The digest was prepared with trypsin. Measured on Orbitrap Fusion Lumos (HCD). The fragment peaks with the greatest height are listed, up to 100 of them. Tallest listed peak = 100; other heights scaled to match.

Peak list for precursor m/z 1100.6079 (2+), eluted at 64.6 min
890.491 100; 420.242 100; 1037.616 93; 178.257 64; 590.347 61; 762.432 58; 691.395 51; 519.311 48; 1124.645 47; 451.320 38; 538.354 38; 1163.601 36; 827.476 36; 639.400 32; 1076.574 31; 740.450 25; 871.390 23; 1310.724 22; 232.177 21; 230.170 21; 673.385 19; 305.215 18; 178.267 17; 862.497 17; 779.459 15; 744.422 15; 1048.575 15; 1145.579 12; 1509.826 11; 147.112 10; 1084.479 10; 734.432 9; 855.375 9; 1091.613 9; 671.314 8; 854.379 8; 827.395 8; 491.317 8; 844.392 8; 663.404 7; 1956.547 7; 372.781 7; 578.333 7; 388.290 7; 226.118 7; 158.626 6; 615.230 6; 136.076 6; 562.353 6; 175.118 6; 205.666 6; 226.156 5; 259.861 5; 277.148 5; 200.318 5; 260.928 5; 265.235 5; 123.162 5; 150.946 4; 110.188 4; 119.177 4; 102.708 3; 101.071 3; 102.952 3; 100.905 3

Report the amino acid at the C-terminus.
Lysine, i.e. K.

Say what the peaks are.
m/z 451.320: y1
m/z 538.354: y2
m/z 639.400: y3
m/z 740.450: y4
m/z 827.476: y5
m/z 1037.616: y7
m/z 1124.645: y8
m/z 1310.724: y9
m/z 1509.826: y11
m/z 420.242: b1
m/z 519.311: b2
m/z 590.347: b3
m/z 691.395: b4
m/z 762.432: b5
m/z 890.491: b6
m/z 1076.574: b7
m/z 1163.601: b8
m/z 673.385: b4-H2O
m/z 744.422: b5-H2O
m/z 491.317: a2
m/z 562.353: a3
m/z 663.404: a4
m/z 734.432: a5
m/z 862.497: a6
m/z 1048.575: a7
m/z 1091.613: p-H2O(2+)
m/z 101.071: imm. Q
m/z 305.215: tag ion

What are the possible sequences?
[+304.2071]-DVATAQWSPLSTTSK[+304.2071]
Confidence in the match: high, 99%

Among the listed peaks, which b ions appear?
b1, b2, b3, b4, b5, b6, b7 and b8.